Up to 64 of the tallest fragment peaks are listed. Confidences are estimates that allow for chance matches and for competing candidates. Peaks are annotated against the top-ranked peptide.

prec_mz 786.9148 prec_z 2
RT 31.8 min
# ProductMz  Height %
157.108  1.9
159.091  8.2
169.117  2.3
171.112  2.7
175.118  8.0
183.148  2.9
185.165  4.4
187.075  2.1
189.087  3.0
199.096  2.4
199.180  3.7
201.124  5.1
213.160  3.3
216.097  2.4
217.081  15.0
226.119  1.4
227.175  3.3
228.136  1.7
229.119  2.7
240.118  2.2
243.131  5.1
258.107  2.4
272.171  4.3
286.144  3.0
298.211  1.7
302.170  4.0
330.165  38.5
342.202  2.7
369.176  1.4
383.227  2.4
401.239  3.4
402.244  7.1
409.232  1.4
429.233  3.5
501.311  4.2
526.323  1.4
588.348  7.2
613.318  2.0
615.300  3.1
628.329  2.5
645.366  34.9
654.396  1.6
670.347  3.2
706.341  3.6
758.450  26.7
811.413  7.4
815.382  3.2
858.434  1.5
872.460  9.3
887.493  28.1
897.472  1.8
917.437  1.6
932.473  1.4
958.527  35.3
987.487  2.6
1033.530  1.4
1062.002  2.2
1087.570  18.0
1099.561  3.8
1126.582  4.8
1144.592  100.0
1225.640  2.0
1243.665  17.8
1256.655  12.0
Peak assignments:
m/z 175.118: y1+ +R
m/z 402.244: y3+ +VQ
m/z 501.311: y4+ +V
m/z 588.348: y5+ +S
m/z 645.366: y6+ +G
m/z 758.450: y7+ +L
m/z 887.493: y8+ +E
m/z 958.527: y9+ +A
m/z 1087.570: y10+ +E
m/z 1144.592: y11+ +G
m/z 1243.665: y12+ +V
m/z 217.081: b2+ +TD
m/z 330.165: b3+ +L
m/z 429.233: b4+ +V
m/z 615.300: b6+ +GE
m/z 815.382: b8+ +AE
m/z 157.108: y1-H2O+
m/z 1126.582: y11-H2O+
m/z 1225.640: y12-H2O+
m/z 189.087: a2+
m/z 302.170: a3+
m/z 401.239: a4+
m/z 171.112: LG internal
m/z 185.165: LV-CO internal
m/z 201.124: DL-CO internal
m/z 213.160: LV internal
m/z 228.136: VQ internal
m/z 229.119: DL internal
m/z 243.131: EL internal
m/z 258.107: GEA internal
Matches:
1. TDLVGEAELGSVVQR | 99%
Calculated monoisotopic mass: 1571.8155 Da
Precursor error: -0.3 ppm
Share of listed intensity explained: 79%
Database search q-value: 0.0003
Order taken from the database: T1-D2, V13-Q14

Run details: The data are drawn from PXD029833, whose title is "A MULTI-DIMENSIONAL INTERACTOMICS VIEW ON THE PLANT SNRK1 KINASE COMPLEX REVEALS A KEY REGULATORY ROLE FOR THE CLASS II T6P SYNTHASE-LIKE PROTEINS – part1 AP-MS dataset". Sample from Arabidopsis thaliana. The proteins had been digested by trypsin.